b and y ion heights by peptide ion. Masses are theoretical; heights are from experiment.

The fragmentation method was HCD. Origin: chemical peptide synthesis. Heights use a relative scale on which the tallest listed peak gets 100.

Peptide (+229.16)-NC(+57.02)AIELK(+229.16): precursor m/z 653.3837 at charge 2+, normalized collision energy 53
344.213 98 b1
376.276 39 y1
489.360 18 y2
504.244 100 b2
575.281 55 b3
618.402 7 y3
688.365 12 b4
802.524 2 y5
817.408 5 b5

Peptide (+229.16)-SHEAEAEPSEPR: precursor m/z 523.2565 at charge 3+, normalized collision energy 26
175.119 1 y1
227.634 4 b2++
272.172 27 y2
292.156 30 b3++
293.153 43 y5++
327.674 37 b4++
392.195 74 b5++
393.193 3 y7++
401.214 1 y3
427.714 73 b6++
454.261 12 b2
488.246 7 y4
492.235 69 b7++
493.233 5 y9++
540.762 2 b8++
583.304 9 b3
585.299 100 y5
648.799 3 b10++
654.341 7 b4
714.342 18 y6
783.383 9 b5
785.379 22 y7
854.421 8 b6
914.421 12 y8
983.463 18 b7
985.458 8 y9

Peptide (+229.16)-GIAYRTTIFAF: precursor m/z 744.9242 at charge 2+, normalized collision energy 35
166.086 31 y1
237.123 31 y2
287.192 31 b1
395.742 25 b5++
400.276 25 b2
446.266 6 b6++
471.313 38 b3
496.790 25 b7++
553.332 38 b8++
626.866 100 b9++
634.376 25 b4
662.385 81 b10++
1018.536 6 y8
1089.573 25 y9
1105.657 12 b8
1202.657 6 y10

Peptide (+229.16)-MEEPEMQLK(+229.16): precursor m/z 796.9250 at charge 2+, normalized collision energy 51
361.211 100 b1
376.276 29 y1
489.360 10 y2
490.253 90 b2
617.418 2 y3
619.296 40 b3
716.349 13 b4
748.459 2 y4
845.391 17 b5
974.554 1 y6
976.432 1 b6

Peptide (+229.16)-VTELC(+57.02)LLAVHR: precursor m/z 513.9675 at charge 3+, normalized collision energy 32
156.593 2 y2++
175.119 21 y1
206.127 3 y3++
241.645 8 y4++
298.187 14 y5++
312.178 14 y2
329.239 4 b1
354.729 3 y6++
411.246 31 y3
430.286 6 b2
434.745 4 y7++
482.283 100 y4
559.329 63 b3
595.367 86 y5
672.413 70 b4
683.392 2 b10++
708.452 42 y6
832.444 64 b5
868.482 18 y7
945.528 31 b6
981.566 2 y8
1058.612 2 b7
1129.649 2 b8
1228.717 1 b9

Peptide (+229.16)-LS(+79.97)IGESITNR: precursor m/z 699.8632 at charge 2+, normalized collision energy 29
175.119 62 y1
289.162 12 y2
343.254 100 b1
390.210 23 y3
503.294 13 y4
510.253 24 b2
590.326 69 y5
623.337 9 b3
680.358 9 b4
719.368 13 y6
776.390 59 y7
809.401 22 b5
889.474 65 y8
896.433 4 b6
1009.517 4 b7
1056.472 5 y9
1224.607 6 b9

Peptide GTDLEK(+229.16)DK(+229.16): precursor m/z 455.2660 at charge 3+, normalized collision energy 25
159.076 20 b2
274.103 15 b3
376.276 20 y1
387.187 4 b4
424.784 64 y3++
437.248 5 b6++
489.305 100 y4++
491.303 30 y2
516.230 2 b5
545.847 45 y5++
603.361 79 y6++

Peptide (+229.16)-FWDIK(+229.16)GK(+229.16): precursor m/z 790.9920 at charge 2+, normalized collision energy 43
376.276 16 y1
377.239 59 b1
433.297 35 y2
452.323 13 y4++
509.837 2 y5++
563.318 13 b2
602.876 4 y6++
678.345 100 b3
790.555 14 y3
791.429 29 b4
903.639 14 y4
1018.666 6 y5
1148.687 3 b5
1204.745 5 y6

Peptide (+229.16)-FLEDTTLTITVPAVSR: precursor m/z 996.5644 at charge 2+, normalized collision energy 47
175.119 69 y1
262.151 18 y2
361.219 7 y3
377.239 100 b1
432.257 4 y4
490.323 32 b2
529.309 37 y5
619.365 24 b3
628.378 8 y6
729.425 5 y7
734.392 48 b4
835.440 15 b5
842.509 3 y8
936.488 17 b6
943.557 2 y9
1049.572 4 b7
1056.641 2 y10
1258.737 2 y12

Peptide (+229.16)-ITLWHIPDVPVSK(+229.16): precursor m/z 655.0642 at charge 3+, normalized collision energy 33
330.218 10 y4++
376.276 4 y1
379.752 3 y5++
440.766 100 b5++
444.302 2 b2
463.308 13 y2
485.792 9 y7++
497.308 22 b6++
542.334 2 y8++
557.386 8 b3
562.376 4 y3
603.348 9 b8++
652.882 4 b9++
659.429 55 y4
743.465 26 b4
758.497 8 y5
873.524 2 y6
880.524 15 b5
970.577 41 y7
993.608 9 b6

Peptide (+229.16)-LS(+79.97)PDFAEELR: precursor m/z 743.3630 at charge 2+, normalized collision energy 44
175.119 100 y1
288.203 91 y2
343.254 55 b1
417.246 29 y3
546.288 5 y4
617.325 9 y5
722.332 9 b4
764.394 73 y6
869.401 4 b5
879.421 5 y7
976.473 32 y8

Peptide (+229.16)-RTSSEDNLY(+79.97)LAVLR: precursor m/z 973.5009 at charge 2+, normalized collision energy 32
175.119 100 y1
288.203 31 y2
386.271 38 b1
387.271 24 y3
458.309 11 y4
487.319 6 b2
566.793 9 b8++
571.393 12 y5
574.351 6 b3
661.383 5 b4
688.308 15 b9++
744.850 20 b10++
780.369 35 b11++
780.869 35 y13++
790.426 26 b5
814.422 7 y6
829.903 12 b12++
886.445 15 b13++
905.453 89 b6
927.506 9 y7
1019.496 8 b7
1041.549 67 y8
1132.580 4 b8
1156.576 10 y9
1375.609 3 b9
1488.693 5 b10
1560.731 15 y13
1658.799 5 b12
1771.883 8 b13

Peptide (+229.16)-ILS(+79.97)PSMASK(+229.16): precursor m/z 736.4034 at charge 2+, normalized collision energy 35
343.254 77 b1
376.276 47 y1
456.338 35 b2
463.308 23 y2
534.345 23 y3
665.385 17 y4
752.417 6 y5
849.470 100 y6

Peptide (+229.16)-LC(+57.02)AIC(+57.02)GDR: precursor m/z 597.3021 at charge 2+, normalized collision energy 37
175.119 100 y1
290.146 2 y2
343.254 29 b1
346.163 3 y6++
347.167 10 y3
503.285 33 b2
507.198 11 y4
574.322 67 b3
620.282 8 y5
687.406 45 b4
691.319 16 y6
847.437 15 b5
851.350 45 y7
904.458 7 b6
1019.485 40 b7